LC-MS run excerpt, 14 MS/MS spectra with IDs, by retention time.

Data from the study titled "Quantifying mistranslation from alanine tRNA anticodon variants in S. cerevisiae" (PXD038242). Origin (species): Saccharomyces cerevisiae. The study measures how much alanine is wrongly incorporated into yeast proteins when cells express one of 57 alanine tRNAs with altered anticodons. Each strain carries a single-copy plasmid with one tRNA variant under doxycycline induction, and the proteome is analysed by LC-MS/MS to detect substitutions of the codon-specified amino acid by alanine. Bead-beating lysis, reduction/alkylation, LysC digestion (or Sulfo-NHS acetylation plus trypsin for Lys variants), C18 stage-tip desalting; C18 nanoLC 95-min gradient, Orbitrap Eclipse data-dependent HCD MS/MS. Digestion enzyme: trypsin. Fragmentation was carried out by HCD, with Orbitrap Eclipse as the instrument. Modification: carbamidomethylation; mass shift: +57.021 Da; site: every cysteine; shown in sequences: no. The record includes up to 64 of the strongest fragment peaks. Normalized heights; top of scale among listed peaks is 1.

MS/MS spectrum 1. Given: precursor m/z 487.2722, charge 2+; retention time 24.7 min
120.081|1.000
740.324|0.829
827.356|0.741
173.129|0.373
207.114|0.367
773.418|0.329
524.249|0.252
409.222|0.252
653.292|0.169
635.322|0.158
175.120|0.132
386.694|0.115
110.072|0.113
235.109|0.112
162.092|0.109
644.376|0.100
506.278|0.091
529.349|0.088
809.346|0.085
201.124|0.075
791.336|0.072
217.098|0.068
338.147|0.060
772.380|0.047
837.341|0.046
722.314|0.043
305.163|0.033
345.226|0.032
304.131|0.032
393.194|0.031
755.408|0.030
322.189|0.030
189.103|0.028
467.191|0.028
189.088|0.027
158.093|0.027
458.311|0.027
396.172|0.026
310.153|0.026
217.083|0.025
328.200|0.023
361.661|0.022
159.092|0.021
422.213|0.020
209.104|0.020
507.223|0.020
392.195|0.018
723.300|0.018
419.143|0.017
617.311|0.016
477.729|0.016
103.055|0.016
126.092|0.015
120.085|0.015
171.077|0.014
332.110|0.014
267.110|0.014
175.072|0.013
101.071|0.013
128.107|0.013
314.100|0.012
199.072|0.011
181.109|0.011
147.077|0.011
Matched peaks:
mz,ion
175.120,y1
345.226,y2
458.311,y3
529.349,y4
644.376,y5
773.418,y6
201.124,b2
158.093,y1-NH3
328.200,y2-NH3
755.408,y6-H2O
173.129,a2
126.092,immonium K(ac)-NH3
Match: TVEDAIK[+42.0106]R - confident
Organism: Saccharomyces cerevisiae
Termini: one end was not made by the enzyme

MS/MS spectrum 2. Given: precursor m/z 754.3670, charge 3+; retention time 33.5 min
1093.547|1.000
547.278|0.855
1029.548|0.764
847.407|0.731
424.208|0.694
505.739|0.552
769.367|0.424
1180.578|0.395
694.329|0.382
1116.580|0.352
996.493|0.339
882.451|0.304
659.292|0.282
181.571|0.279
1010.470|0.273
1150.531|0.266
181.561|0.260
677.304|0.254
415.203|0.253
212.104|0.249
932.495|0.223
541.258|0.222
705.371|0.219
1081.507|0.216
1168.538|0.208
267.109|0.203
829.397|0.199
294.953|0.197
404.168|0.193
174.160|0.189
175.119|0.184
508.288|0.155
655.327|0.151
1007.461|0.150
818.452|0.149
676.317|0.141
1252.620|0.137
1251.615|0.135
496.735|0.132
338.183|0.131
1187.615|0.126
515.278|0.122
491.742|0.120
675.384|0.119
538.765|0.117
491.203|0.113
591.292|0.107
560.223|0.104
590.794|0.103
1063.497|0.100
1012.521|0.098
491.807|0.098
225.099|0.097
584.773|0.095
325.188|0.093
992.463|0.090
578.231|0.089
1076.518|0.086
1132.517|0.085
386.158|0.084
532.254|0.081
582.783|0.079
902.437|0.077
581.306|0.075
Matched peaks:
mz,ion
175.119,y1
338.183,y2
508.288,y3
655.327,y4
769.367,y5
882.451,y6
996.493,y7
1093.547,y8
547.278,y8²⁺
1180.578,y9
590.794,y9²⁺
1251.615,y10
267.109,b2
404.168,b3
491.203,b4
578.231,b5
677.304,b6
847.407,b7
424.208,b7²⁺
1010.470,b8
505.739,b8²⁺
1081.507,b9
541.258,b9²⁺
1168.538,b10
584.773,b10²⁺
705.371,y5-CH4SO
818.452,y6-CH4SO
932.495,y7-CH4SO
1029.548,y8-CH4SO
1076.518,y8-NH3
515.278,y8-CH4SO²⁺
538.765,y8-NH3²⁺
1116.580,y9-CH4SO
1187.615,y10-CH4SO
386.158,b3-H2O
560.223,b5-H2O
659.292,b6-H2O
829.397,b7-H2O
415.203,b7-H2O²⁺
992.463,b8-H2O
496.735,b8-H2O²⁺
1063.497,b9-H2O
532.254,b9-H2O²⁺
1150.531,b10-H2O
212.104,internal PN
225.099,internal HS
325.188,internal PNL
591.292,y9²⁺ iso1
1252.620,y10 iso1
Match: EHHSSVK[+42.0106]YASPNLNM[+15.9949]K[+42.0106]YR - probable
Organism: Saccharomyces cerevisiae

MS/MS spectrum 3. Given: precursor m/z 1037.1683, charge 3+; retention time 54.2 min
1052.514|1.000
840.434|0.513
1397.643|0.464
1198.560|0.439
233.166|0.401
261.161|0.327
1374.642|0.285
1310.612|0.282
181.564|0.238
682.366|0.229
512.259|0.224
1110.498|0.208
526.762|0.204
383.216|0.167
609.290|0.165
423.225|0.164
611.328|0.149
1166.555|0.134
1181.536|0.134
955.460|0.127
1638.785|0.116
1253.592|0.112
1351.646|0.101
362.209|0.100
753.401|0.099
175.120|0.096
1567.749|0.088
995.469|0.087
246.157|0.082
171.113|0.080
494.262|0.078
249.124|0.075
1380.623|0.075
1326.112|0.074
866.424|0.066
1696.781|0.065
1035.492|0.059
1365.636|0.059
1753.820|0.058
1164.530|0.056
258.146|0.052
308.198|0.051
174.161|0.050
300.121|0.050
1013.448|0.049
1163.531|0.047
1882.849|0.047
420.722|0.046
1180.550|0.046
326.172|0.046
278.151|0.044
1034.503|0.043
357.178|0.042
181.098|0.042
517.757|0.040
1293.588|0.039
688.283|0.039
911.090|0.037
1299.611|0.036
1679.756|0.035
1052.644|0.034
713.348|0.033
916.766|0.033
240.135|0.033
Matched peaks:
mz,ion
175.120,y1
246.157,y2
383.216,y3
512.259,y4
611.328,y5
682.366,y6
753.401,y7
840.434,y8
420.722,y8²⁺
955.460,y9
1052.514,y10
526.762,y10²⁺
1166.555,y11
1253.592,y12
1310.612,y13
1397.643,y14
1567.749,y15
1638.785,y16
1753.820,y17
1882.849,y18
1163.531,y22²⁺
1326.112,y25²⁺
1374.642,y26²⁺
916.766,y26³⁺
261.161,b2
362.209,b3
1299.611,b25²⁺
1034.503,y10-H2O
1035.492,y10-NH3
517.757,y10-H2O²⁺
1293.588,y13-NH3
1380.623,y14-NH3
1365.636,y26-H2O²⁺
233.166,a2
171.113,internal AV
240.135,internal SK[+42.0106]-H2O
249.124,internal FT
258.146,internal SK[+42.0106]
300.121,internal PDS
308.198,internal PPL
326.172,internal PLD
357.178,internal DAK[+42.0106]
423.225,internal PPLD
494.262,internal PPLDA
609.290,internal PPLDAD
Match: IFTPPLDADSK[+42.0106]EDAK[+42.0106]SGSNPDSAAVEHAR - probable
Organism: Saccharomyces cerevisiae

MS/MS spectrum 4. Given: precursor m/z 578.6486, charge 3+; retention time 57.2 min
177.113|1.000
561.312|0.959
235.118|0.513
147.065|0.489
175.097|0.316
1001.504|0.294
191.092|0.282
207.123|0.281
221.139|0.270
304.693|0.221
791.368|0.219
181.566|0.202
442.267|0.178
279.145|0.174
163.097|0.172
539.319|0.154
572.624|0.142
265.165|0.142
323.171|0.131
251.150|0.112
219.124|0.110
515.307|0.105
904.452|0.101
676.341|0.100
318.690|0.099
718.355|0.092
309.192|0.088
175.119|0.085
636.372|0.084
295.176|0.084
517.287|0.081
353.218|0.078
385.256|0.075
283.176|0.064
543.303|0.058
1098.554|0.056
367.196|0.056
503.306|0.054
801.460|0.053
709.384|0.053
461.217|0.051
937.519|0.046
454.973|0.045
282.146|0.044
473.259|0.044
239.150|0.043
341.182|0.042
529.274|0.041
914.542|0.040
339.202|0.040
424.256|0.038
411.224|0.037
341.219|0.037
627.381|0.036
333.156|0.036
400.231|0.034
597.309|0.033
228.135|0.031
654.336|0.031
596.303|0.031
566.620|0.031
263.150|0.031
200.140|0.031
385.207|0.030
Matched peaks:
mz,ion
175.119,y1
400.231,y3
529.274,y4
676.341,y5
791.368,y6
904.452,y7
1001.504,y8
1098.554,y9
442.267,b3
539.319,b4
636.372,b5
318.690,b5²⁺
424.256,b3-H2O
Match: K[+42.0106]TK[+42.0106]PPPPLDFEQPR - probable
Organism: Saccharomyces cerevisiae

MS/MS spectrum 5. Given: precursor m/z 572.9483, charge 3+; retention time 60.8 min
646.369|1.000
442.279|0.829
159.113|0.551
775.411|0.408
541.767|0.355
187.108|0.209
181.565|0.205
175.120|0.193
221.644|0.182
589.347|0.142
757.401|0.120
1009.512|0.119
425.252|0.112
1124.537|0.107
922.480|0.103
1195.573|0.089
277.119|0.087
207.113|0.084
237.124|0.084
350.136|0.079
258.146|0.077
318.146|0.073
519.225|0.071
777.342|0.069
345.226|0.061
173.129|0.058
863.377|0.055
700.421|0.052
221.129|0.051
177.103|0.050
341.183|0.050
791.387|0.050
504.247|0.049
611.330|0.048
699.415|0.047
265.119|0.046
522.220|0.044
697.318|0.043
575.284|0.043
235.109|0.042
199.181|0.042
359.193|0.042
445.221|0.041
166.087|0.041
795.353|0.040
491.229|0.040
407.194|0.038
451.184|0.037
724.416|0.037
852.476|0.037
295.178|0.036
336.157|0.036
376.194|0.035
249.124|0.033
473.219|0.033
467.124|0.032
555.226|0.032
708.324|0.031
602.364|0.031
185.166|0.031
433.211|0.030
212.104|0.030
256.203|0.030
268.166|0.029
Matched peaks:
mz,ion
175.120,y1
345.226,y2
442.279,y3
221.644,y3²⁺
589.347,y4
295.178,y4²⁺
646.369,y5
775.411,y6
922.480,y7
1009.512,y8
1124.537,y9
1195.573,y10
187.108,b2
258.146,b3
359.193,b4
708.324,b7
795.353,b8
425.252,y3-NH3
757.401,y6-H2O
341.183,b4-H2O
504.247,b5-H2O
575.284,b6-H2O
777.342,b8-H2O
159.113,a2
207.113,internal YA-CO
235.109,internal YA
237.124,internal TY-CO
249.124,internal FE-CO
265.119,internal TY
268.166,internal PK[+42.0106]
277.119,internal FE
318.146,internal ATY-H2O
336.157,internal ATY
350.136,internal YAD
407.194,internal ATYA
451.184,internal TYAD
Match: SVATYADSFEGFPK[+42.0106]R - confident
Organism: Saccharomyces cerevisiae
Termini: one end was not made by the enzyme

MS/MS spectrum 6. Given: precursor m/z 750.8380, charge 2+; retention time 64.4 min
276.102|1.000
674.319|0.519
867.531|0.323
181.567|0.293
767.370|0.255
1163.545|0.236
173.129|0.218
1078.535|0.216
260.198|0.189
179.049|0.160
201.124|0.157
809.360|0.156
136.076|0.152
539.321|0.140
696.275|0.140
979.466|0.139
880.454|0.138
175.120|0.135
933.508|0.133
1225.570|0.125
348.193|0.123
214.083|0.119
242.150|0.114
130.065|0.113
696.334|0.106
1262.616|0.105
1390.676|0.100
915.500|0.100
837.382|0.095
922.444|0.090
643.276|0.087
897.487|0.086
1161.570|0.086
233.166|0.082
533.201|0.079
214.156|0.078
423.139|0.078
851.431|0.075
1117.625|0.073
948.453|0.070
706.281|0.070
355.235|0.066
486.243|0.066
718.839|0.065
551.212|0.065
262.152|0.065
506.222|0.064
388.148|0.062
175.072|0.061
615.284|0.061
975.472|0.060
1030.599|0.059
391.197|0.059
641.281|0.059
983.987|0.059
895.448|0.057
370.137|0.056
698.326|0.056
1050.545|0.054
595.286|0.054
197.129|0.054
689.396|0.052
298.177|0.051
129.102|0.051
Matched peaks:
mz,ion
179.049,y1
276.102,y2
423.139,y3
696.275,b6
809.360,b7
922.444,b8
979.466,b9
1078.535,b10
1225.570,b11
1161.570,b11-CH4SO
1050.545,a10
718.839,precursor-CH4SO²⁺
Match: GEGHWEILGVM[+15.9949]PC - confident
Termini: one end was not made by the enzyme

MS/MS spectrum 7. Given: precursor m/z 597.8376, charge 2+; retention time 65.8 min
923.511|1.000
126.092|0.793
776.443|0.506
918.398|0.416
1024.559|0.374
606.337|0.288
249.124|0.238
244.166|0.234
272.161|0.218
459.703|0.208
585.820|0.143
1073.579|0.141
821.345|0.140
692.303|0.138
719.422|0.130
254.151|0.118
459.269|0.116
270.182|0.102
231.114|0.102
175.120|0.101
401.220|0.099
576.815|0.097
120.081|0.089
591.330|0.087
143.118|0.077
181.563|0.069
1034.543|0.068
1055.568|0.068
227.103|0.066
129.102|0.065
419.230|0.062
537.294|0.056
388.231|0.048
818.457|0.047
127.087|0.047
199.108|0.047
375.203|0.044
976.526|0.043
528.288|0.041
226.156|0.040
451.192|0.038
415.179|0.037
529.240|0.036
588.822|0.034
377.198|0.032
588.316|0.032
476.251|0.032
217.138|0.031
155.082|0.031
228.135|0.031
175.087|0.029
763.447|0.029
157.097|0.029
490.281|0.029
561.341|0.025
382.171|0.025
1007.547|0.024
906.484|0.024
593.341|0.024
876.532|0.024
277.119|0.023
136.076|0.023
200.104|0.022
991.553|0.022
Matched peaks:
mz,ion
175.120,y1
388.231,y3
459.269,y4
606.337,y5
719.422,y6
776.443,y7
923.511,y8
1024.559,y9
272.161,b2
419.230,b3
476.251,b4
906.484,y8-NH3
254.151,b2-H2O
401.220,b3-H2O
143.118,a1
244.166,a2
231.114,internal TF-H2O
249.124,internal TF
120.081,immonium F
126.092,immonium K(ac)-NH3
Match: K[+42.0106]TFGLFANVR - confident
Organism: Saccharomyces cerevisiae

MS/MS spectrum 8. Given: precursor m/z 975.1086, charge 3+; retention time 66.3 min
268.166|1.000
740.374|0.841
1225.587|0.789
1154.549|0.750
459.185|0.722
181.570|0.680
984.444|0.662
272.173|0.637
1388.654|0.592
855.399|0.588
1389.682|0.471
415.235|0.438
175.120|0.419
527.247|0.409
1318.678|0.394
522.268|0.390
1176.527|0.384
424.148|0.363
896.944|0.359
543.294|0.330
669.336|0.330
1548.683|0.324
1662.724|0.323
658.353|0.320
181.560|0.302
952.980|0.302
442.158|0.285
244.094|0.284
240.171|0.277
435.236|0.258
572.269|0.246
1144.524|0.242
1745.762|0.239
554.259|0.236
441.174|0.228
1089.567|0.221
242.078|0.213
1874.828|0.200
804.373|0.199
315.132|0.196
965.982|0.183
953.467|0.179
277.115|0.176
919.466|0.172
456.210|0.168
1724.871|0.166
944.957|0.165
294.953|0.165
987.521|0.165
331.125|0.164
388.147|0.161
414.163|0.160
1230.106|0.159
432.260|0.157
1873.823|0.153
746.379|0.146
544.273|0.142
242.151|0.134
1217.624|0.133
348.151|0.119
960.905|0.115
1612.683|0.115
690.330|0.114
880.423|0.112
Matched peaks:
mz,ion
175.120,y1
272.173,y2
435.236,y3
522.268,y4
669.336,y5
740.374,y6
855.399,y7
984.444,y8
1154.549,y9
1225.587,y10
1388.654,y11
1548.683,y12
1662.724,y13
1176.527,y18²⁺
388.147,b4
459.185,b5
572.269,b6
1745.762,y14-CH4SO
1873.823,y15-CH4SO
960.905,y15-NH3²⁺
1144.524,y18-CH4SO²⁺
242.078,b3-H2O
441.174,b5-H2O
442.158,b5-NH3
554.259,b6-H2O
544.273,a6
240.171,internal PK[+42.0106]-CO
242.151,internal AK[+42.0106]
244.094,internal DQ
268.166,internal PK[+42.0106]
315.132,internal DQA
331.125,internal SDQ
415.235,internal PK[+42.0106]F
543.294,internal PK[+42.0106]FQ
690.330,internal PK[+42.0106]FQM[+15.9949]
804.373,internal PK[+42.0106]FQM[+15.9949]N
1874.828,y15-CH4SO iso1
Match: GSDQAIPK[+42.0106]FQM[+15.9949]NCYAK[+42.0106]EDAFSYPR - probable
Organism: Saccharomyces cerevisiae

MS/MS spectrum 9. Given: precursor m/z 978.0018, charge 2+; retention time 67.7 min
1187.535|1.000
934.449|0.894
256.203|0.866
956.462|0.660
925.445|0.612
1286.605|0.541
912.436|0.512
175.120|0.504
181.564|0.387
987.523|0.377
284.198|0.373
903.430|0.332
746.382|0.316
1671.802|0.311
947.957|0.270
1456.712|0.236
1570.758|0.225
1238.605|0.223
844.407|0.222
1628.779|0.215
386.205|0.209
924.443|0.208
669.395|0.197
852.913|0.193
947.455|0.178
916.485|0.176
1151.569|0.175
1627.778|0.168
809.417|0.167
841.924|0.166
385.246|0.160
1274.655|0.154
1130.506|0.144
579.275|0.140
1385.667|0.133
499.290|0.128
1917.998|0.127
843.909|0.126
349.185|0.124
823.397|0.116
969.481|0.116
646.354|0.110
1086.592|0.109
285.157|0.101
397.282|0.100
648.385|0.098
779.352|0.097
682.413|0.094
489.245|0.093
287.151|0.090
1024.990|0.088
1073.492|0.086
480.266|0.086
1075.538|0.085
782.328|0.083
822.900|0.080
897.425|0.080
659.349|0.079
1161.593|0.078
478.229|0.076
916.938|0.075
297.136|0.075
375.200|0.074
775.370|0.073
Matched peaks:
mz,ion
175.120,y1
349.185,y3
478.229,y4
579.275,y5
779.352,y7
1073.492,y9
1130.506,y10
1187.535,y11
1286.605,y12
1456.712,y13
1570.758,y14
1671.802,y15
284.198,b2
385.246,b3
499.290,b4
669.395,b5
256.203,a2
969.481,precursor-NH3²⁺
386.205,internal TNK[+42.0106]
Match: K[+42.0106]ITNK[+42.0106]VGGFFAETESSR - probable
Organism: Saccharomyces cerevisiae

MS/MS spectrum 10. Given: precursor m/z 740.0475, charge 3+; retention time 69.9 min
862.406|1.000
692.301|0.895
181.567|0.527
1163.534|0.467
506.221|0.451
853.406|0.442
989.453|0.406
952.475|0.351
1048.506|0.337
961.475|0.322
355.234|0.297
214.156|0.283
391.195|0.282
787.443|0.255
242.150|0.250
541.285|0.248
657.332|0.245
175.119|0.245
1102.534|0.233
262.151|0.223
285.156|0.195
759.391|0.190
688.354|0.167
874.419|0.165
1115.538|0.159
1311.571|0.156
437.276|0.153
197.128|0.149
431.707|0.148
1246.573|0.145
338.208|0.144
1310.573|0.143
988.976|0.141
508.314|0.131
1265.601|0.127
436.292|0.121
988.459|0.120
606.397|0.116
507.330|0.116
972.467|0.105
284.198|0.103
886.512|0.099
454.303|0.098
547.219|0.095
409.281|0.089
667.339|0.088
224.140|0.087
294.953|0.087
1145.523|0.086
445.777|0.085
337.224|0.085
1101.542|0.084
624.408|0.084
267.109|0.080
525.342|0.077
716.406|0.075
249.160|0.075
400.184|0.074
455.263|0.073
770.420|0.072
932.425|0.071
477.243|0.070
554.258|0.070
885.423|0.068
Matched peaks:
mz,ion
175.119,y1
262.151,y2
391.195,y3
506.221,y4
692.301,y5
862.406,y6
431.707,y6²⁺
961.475,y7
1048.506,y8
1163.534,y9
1310.573,y10
242.150,b2
355.234,b3
454.303,b4
525.342,b5
624.408,b6
1145.523,y9-H2O
1246.573,y10-CH4SO
224.140,b2-H2O
337.224,b3-H2O
338.208,b3-NH3
436.292,b4-H2O
437.276,b4-NH3
507.330,b5-H2O
508.314,b5-NH3
606.397,b6-H2O
445.777,b8-H2O²⁺
214.156,a2
284.198,internal IVA
285.156,internal NK[+42.0106]
455.263,internal AVNK[+42.0106]
547.219,internal NK[+42.0106]M[+15.9949]D
1311.571,y10 iso1
Match: QLIVAVNK[+42.0106]M[+15.9949]DSVK[+42.0106]WDESR - probable
Organism: Saccharomyces cerevisiae

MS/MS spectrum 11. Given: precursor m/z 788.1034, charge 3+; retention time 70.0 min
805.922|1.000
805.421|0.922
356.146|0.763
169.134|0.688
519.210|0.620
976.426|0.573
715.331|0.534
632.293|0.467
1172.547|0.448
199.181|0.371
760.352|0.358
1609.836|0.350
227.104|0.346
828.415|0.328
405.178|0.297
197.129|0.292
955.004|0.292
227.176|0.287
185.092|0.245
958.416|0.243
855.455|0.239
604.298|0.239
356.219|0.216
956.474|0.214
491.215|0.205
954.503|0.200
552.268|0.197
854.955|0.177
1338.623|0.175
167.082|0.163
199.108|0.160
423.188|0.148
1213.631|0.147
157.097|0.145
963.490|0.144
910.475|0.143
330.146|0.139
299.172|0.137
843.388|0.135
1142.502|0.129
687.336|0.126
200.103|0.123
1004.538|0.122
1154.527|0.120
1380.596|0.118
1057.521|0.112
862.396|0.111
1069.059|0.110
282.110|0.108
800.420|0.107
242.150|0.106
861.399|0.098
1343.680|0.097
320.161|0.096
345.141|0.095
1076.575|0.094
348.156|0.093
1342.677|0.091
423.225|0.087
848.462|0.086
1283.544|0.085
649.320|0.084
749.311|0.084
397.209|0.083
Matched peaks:
mz,ion
848.462,y6
963.490,y7
1076.575,y8
1213.631,y9
1342.677,y10
1609.836,y12
805.421,y12²⁺
854.955,y13²⁺
954.503,y15²⁺
227.176,b2
356.219,b3
910.475,y14-NH3²⁺
199.181,a2
299.172,internal VAQ
397.209,internal PK[+42.0106]E
805.922,y12²⁺ iso1
855.455,y13²⁺ iso1
955.004,y15²⁺ iso1
1343.680,y10 iso1
Match: LLEVAQVPK[+42.0106]EHIDEFK[+42.0106]NIR - probable
Organism: Saccharomyces cerevisiae

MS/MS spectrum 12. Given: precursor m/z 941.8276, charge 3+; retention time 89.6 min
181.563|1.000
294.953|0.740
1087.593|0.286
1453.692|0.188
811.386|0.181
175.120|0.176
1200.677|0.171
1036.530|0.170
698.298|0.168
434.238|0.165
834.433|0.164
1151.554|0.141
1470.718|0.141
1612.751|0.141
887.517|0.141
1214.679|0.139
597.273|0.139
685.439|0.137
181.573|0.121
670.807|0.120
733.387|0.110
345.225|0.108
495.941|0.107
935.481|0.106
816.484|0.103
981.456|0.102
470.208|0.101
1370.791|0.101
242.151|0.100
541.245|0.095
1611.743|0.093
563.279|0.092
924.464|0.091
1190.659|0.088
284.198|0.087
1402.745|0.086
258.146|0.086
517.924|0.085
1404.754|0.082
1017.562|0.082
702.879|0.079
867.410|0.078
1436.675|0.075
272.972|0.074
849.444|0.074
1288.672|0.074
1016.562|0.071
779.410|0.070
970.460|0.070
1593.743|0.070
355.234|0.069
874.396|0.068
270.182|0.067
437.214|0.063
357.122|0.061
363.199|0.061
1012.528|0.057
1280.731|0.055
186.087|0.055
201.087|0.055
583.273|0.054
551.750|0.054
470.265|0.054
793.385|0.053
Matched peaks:
mz,ion
175.120,y1
345.225,y3
685.439,y6
816.484,y7
887.517,y8
1016.562,y9
1087.593,y10
1200.677,y11
1370.791,y12
867.410,b7
981.456,b8
597.273,b10²⁺
670.807,b11²⁺
1453.692,b12
1436.675,b12-NH3
355.234,internal K[+42.0106]LA
1017.562,y9 iso1
Match: YSHTHQLNPDFIK[+42.0106]LAEAMGLK[+42.0106]GLR - probable
Organism: Saccharomyces cerevisiae

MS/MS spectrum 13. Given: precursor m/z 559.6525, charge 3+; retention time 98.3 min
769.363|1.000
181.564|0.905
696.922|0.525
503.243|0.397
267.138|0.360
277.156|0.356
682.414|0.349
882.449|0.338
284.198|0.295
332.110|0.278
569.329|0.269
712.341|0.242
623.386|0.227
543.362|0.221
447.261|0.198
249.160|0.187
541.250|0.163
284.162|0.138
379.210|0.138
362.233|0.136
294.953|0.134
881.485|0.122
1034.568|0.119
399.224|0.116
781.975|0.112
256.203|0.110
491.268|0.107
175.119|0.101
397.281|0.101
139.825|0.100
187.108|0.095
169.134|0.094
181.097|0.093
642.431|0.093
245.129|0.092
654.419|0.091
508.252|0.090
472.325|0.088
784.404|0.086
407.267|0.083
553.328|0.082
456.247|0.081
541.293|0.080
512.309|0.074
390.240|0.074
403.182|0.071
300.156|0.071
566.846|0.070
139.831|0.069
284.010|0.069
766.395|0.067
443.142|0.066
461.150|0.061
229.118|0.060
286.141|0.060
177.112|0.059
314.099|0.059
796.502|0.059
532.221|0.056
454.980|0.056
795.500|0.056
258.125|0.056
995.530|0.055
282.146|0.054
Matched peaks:
mz,ion
175.119,y1
379.210,y3
508.252,y4
712.341,y6
769.363,y7
882.449,y8
995.530,y9
284.198,b2
399.224,b3
456.247,b4
569.329,b5
682.414,b6
795.500,b7
256.203,a2
654.419,a6
286.141,internal LDG
397.281,internal GLII
Match: K[+42.0106]LDGLIILGGFEGFR - confident
Organism: Saccharomyces cerevisiae
Termini: one end was not made by the enzyme

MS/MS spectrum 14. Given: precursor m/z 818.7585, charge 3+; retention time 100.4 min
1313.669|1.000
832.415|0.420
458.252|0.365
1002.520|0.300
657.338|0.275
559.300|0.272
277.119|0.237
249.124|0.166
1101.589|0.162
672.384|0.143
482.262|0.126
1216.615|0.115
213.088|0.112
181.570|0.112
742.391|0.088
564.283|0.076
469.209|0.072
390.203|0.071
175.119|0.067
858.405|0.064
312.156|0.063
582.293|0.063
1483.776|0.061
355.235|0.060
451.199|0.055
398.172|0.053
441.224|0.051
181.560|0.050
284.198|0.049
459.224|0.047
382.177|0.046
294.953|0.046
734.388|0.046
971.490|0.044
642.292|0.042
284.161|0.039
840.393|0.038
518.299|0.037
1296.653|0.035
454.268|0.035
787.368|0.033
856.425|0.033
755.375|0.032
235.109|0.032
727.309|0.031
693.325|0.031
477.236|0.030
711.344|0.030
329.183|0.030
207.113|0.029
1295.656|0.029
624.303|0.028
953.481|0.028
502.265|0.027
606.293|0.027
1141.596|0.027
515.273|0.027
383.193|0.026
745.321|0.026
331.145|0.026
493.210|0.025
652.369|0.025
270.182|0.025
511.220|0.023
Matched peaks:
mz,ion
175.119,y1
458.252,y3
559.300,y4
672.384,y5
832.415,y6
1002.520,y7
1101.589,y8
1216.615,y9
1313.669,y10
657.338,y10²⁺
1483.776,y11
742.391,y11²⁺
277.119,b2
390.203,b3
477.236,b4
624.303,b5
787.368,b6
858.405,b7
971.490,b8
1141.596,b9
441.224,y3-NH3
1295.656,y10-H2O
1296.653,y10-NH3
459.224,b4-H2O
606.293,b5-H2O
840.393,b7-H2O
953.481,b8-H2O
249.124,a2
207.113,internal SF-CO
213.088,internal PD
235.109,internal SF
270.182,internal VK[+42.0106]
284.198,internal LK[+42.0106]
312.156,internal PDV
331.145,internal K[+42.0106]C
355.235,internal ALK[+42.0106]
382.177,internal FYA
383.193,internal K[+42.0106]PD
398.172,internal SFY
469.209,internal SFYA
482.262,internal K[+42.0106]PDV
518.299,internal YALK[+42.0106]
642.292,internal PDVK[+42.0106]C
755.375,internal PDVK[+42.0106]CI
Match: FELSFYALK[+42.0106]PDVK[+42.0106]CITPWR - probable
Organism: Saccharomyces cerevisiae